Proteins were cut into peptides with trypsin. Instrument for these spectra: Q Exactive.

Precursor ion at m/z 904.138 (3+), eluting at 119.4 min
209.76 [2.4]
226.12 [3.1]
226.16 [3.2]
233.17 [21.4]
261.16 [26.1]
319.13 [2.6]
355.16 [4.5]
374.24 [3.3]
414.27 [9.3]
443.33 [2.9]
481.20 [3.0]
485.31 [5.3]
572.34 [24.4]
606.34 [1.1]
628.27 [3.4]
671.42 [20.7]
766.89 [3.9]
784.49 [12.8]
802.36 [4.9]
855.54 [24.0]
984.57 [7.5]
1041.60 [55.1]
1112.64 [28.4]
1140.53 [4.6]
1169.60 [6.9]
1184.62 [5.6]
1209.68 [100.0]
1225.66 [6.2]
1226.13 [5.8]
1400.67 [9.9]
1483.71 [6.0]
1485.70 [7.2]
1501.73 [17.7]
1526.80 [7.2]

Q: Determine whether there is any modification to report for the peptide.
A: No.

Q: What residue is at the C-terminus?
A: Residue: leucine or isoleucine (L/I).

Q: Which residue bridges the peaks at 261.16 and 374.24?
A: They sit 113.08 apart, and that matches leucine or isoleucine (L/I) (residue mass 113.08).

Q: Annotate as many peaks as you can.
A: y13 (1209.68), y11 (1041.60), y12 (1112.64), b2 (261.16), y6 (572.34), y9 (855.54), a2 (233.17), y7 (671.42), b12 (1501.73), y8 (784.49), b11 (1400.67), y4 (414.27), y10 (984.57), y16 (1526.80), b12-18 (1483.71), b23^2+ (1226.13), b9 (1184.62), y5 (485.31), PAGE internal (355.16), b3 (374.24), PK internal (226.16), PAG internal (226.12), YTDT internal (481.20)

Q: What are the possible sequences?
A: LFIENFEKYTDTPAGEALVSAGPKL
Estimated confidence: confident, 99%